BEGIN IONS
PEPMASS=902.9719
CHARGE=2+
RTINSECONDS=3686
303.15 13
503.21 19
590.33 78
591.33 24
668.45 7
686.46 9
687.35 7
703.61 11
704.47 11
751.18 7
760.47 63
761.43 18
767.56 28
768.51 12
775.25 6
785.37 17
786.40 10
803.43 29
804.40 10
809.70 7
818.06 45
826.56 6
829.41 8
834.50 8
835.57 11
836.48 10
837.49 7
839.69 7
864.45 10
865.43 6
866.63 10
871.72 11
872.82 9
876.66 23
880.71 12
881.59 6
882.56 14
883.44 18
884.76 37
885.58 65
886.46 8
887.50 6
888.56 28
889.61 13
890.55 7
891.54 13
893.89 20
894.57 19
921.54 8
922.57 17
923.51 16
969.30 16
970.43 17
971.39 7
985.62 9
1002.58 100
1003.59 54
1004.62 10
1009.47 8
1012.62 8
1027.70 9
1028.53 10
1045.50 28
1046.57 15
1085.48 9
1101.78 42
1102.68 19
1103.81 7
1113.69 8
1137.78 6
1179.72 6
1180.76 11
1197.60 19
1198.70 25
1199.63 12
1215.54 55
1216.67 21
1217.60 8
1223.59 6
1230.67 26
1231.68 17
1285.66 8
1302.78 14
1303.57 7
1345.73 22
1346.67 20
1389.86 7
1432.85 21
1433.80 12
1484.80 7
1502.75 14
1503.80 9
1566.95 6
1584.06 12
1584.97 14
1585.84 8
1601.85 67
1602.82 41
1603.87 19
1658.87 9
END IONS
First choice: GITTSN(+0.98)EVNQGISSLVGK (prob. 95%)
Chemical formula: C75H129N21O30
Share of listed intensity explained: 62%
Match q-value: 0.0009
Protein: ABC-type transport system, sugar-family extracellular solute-binding protein (CD630_08730, Q18A65)
Residues: 212-229
Protein's organism: Clostridioides difficile
Order not fixed by the main ion series: G1-I2
Ions assigned: {"303.15": "y3", "503.21": "y5", "590.33": "y6", "591.33": "y6 iso1", "686.46": "y7-NH3 or b7-H2O", "703.61": "y7", "760.47": "y8", "761.43": "y8 iso1", "767.56": "y15^2+", "785.37": "b8-H2O", "803.43": "b8", "804.40": "b8 iso1", "818.06": "y16^2+", "888.56": "y9", "889.61": "y9 iso1", "893.89": "precursor-H2O^2+", "1002.58": "y10", "1003.59": "y10 iso1", "1028.53": "b10-NH3", "1045.50": "b10", "1046.57": "b10 iso1", "1085.48": "b11-NH3", "1101.78": "y11", "1102.68": "y11 iso1", "1197.60": "b12-H2O", "1215.54": "b12", "1216.67": "b12 iso1", "1230.67": "y12", "1231.68": "y12 iso1", "1285.66": "b13-NH3", "1302.78": "b13", "1345.73": "y13", "1346.67": "y13 iso1", "1389.86": "b14", "1432.85": "y14", "1433.80": "y14 iso1", "1484.80": "b15-H2O", "1502.75": "b15", "1503.80": "b15 iso1", "1601.85": "b16", "1602.82": "b16 iso1", "1658.87": "b17"}

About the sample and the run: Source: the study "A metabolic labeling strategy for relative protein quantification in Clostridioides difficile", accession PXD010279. Taxonomy: Clostridioides difficile 630. Conditions of this sample: strain: 630Δerm; material: cells; extract: cytosolic protein fraction; medium: brain heart infusion (BHI) complex medium; time: late exponential phase; internal standard: 15N-labelled cells grown on 15N-CDCM. Protease: trypsin. Fragmentation by CID; spectra measured on LTQ Orbitrap Velos. Low-resolution MS/MS; allow 0.5 m/z on fragment masses.